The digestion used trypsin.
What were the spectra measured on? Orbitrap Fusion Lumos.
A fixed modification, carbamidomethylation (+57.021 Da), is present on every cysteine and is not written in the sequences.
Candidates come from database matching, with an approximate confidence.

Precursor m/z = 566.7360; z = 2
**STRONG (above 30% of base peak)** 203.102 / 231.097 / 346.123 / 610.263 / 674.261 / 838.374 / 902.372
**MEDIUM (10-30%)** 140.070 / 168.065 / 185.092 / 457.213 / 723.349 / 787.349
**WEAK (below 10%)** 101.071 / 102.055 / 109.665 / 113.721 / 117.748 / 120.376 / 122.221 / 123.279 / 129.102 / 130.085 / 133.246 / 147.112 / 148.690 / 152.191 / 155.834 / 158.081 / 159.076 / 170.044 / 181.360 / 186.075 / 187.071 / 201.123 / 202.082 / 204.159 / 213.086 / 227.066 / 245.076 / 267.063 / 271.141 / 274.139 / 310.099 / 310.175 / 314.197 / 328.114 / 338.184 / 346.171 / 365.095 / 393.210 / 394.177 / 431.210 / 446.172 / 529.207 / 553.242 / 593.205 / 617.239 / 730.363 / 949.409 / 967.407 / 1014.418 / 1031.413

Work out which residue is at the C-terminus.
It is lysine (K).

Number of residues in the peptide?
A total of 9 residues.

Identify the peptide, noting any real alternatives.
{"TEDLGCM(ox)YK": "99%"}

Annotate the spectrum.
102.055 → Imm-E
129.102 → y1-H2O
130.085 → y1-NH3
147.112 → y1
203.102 → a2
213.086 → b2-H2O
227.066 → internal ED-H2O
231.097 → b2
245.076 → internal ED
310.175 → y2
328.114 → b3-H2O
346.123 → b3
365.095 → internal GCM(ox)
393.210 → y3-CH4SO
394.177 → y6²⁺
446.172 → internal DLGC
457.213 → y3
553.242 → y4-CH4SO
610.263 → y5-CH4SO
617.239 → y4
674.261 → y5
723.349 → y6-CH4SO
787.349 → y6
838.374 → y7-CH4SO
902.372 → y7
1031.413 → y8

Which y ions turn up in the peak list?
y1, y2, y3, y4, y5, y6, y7 and y8.

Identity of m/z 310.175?
What appears at m/z 310.175 is y2, namely the last 2 residues (YK), charge 1+.